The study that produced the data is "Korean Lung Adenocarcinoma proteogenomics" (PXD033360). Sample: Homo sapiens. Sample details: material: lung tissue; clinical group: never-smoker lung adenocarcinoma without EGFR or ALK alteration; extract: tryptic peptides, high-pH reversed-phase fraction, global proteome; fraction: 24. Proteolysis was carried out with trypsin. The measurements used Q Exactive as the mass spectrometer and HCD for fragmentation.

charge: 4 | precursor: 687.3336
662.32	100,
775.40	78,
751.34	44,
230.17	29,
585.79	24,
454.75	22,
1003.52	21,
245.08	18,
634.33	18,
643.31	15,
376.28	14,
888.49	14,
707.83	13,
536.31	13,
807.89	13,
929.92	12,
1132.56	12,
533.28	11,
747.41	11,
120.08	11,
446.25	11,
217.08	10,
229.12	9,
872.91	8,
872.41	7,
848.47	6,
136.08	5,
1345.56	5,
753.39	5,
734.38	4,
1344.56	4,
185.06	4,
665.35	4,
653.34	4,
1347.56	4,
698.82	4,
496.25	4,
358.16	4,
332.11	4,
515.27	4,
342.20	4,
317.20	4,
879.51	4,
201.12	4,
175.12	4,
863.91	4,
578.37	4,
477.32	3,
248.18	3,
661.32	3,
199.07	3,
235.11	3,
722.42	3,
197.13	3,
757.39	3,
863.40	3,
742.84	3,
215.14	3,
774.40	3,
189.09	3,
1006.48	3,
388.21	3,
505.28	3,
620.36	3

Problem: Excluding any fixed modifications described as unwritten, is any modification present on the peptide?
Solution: Yes, a TMT 6/10/11-plex tag on the N-terminus, carbamidomethylation on C18 and a TMT 6/10/11-plex tag on K19.

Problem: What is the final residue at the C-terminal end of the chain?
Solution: K, lysine.

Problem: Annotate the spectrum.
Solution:
m/z 120.08: imm. F
m/z 189.09: internal ES-CO
m/z 199.07: internal ES-H2O
m/z 201.12: internal LS
m/z 217.08: internal ES
m/z 229.12: internal ID
m/z 230.17: tag ion
m/z 245.08: internal DE
m/z 317.20: b1
m/z 332.11: internal SED
m/z 342.20: internal LID
m/z 358.16: internal IDE
m/z 376.28: y1
m/z 446.25: b2
m/z 454.75: y5(2+)
m/z 505.28: a3
m/z 515.27: b3-H2O
m/z 533.28: b3
m/z 536.31: y2
m/z 585.79: y7(2+)
m/z 634.33: a4
m/z 643.31: y8(2+)
m/z 662.32: b4
m/z 665.35: y3
m/z 698.82: y9-H2O(2+)
m/z 707.83: y9(2+)
m/z 742.84: y10-NH3(2+)
m/z 747.41: a5
m/z 751.34: y10(2+)
m/z 757.39: b5-H2O
m/z 775.40: b5
m/z 807.89: y11(2+)
m/z 863.40: y12-H2O(2+)
m/z 863.91: y12-H2O(2+) 13C
m/z 872.41: y12(2+)
m/z 872.91: y12(2+) 13C
m/z 888.49: b6
m/z 929.92: y13(2+)
m/z 1003.52: b7
m/z 1006.48: y6-NH3
m/z 1132.56: b8

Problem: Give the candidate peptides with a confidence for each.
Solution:
1. (tmt)-SESELIDELSEDFDRSEC(cam)K(tmt) - very high

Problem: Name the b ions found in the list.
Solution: b1, b2, b3, b4, b5, b6, b7 and b8.